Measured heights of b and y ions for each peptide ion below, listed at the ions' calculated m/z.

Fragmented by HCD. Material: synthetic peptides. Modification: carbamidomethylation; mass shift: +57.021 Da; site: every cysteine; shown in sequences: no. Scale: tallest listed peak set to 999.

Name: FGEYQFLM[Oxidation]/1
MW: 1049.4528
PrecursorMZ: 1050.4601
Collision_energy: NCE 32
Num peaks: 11
166.053 669 y1
205.097 330 b2
279.137 480 y2
334.140 999 b3
426.206 220 y3
497.203 360 b4
554.264 60 y4
625.262 300 b5
717.328 30 y5
772.330 190 b6
885.414 30 b7

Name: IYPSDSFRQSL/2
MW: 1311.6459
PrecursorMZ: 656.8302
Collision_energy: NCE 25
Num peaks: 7
277.155 100 b2
518.757 999 y9 2+
600.288 80 y10 2+
737.394 20 y6
852.421 30 y7
939.453 60 y8
1036.506 380 y9

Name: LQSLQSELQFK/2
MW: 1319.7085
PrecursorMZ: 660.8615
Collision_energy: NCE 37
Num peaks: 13
147.113 160 y1
242.150 999 b2
294.181 420 y2
329.182 470 b3
422.240 230 y3
442.266 20 b4
535.324 310 y4
664.366 100 y5
751.398 310 y6
786.399 20 b7
879.457 120 y7
992.541 90 y8
1079.573 270 y9

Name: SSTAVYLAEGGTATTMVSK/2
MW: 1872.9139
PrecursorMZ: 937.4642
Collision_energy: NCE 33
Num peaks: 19
147.113 85 y1
234.145 330 y2
276.119 96 b3
333.213 191 y3
347.156 659 b4
446.225 414 b5
464.254 308 y4
565.301 319 y5
609.288 85 b6
666.349 298 y6
737.386 276 y7
793.409 64 b8
838.434 96 y8
895.455 298 y9
952.477 872 y10
1081.519 584 y11
1152.557 999 y12
1265.641 617 y13
1428.704 436 y14

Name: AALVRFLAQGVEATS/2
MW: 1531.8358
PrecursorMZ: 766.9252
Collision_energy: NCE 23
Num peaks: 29
207.098 260 y2
256.166 40 b3
278.135 100 y3
355.234 30 b4
407.177 230 y4
485.795 40 b9 2+
506.246 20 y5
511.335 90 b5
514.306 330 b10 2+
563.267 90 y6
563.840 440 b11 2+
628.362 999 b12 2+
658.404 30 b6
663.880 529 b13 2+
691.326 120 y7
695.888 10 y13 2+
714.404 569 b14 2+
762.363 140 y8
771.488 410 b7
842.525 330 b8
875.447 10 y9
970.583 360 b9
1022.515 20 y10
1027.605 180 b10
1126.673 509 b11
1178.616 30 y11
1255.716 230 b12
1277.685 10 y12
1326.753 190 b13

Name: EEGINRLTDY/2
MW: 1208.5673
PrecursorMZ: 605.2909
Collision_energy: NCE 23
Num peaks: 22
182.081 649 y1
259.092 330 b2
297.108 999 y2
316.114 110 b3
398.156 320 y3
406.717 20 b7 2+
429.198 70 b4
447.738 30 y7 2+
457.241 40 b8 2+
476.248 100 y8 2+
511.240 90 y4
514.754 250 b9 2+
540.770 50 y9 2+
667.341 160 y5
699.342 70 b6
781.384 939 y6
812.426 240 b7
894.468 80 y7
913.474 390 b8
951.489 779 y8
1028.501 220 b9
1080.532 20 y9

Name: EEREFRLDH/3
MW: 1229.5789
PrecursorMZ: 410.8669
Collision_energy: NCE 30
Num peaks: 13
156.077 529 y1
270.648 30 y4 2+
271.104 70 y2
344.182 839 y5 2+
384.188 100 y3
408.704 120 y6 2+
415.194 200 b3
424.206 120 b6 2+
480.749 40 b7 2+
486.754 30 y7 2+
538.262 999 b8 2+
544.236 250 b4
551.275 30 y8 2+

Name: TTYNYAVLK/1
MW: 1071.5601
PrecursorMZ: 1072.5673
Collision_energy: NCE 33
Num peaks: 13
147.113 394 y1
203.103 295 b2
260.197 492 y2
359.265 718 y3
366.166 197 b3
430.302 999 y4
480.209 830 b4
593.366 591 y5
643.272 985 b5
707.409 338 y6
714.309 915 b6
813.378 464 b7
870.472 267 y7

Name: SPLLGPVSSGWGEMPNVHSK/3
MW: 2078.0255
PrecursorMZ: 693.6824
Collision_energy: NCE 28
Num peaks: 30
147.113 55 y1
185.092 209 b2
234.145 121 y2
298.176 582 b3
341.188 209 y6 2+
371.204 209 y3
406.708 88 y7 2+
411.260 252 b4
468.282 121 b5
499.740 88 y9 2+
584.315 22 y5
664.403 121 b7
681.368 999 y6
708.322 132 y13 2+
806.383 384 y15 2+
812.408 318 y7
834.894 779 y16 2+
891.436 318 y17 2+
895.488 209 b10
923.451 66 b18 2+
941.451 110 y8
947.978 154 y18 2+
998.472 549 y9
1081.568 66 b11
1138.589 33 b12
1184.552 33 y10
1241.573 99 y11
1267.632 132 b13
1328.605 77 y12
1415.637 77 y13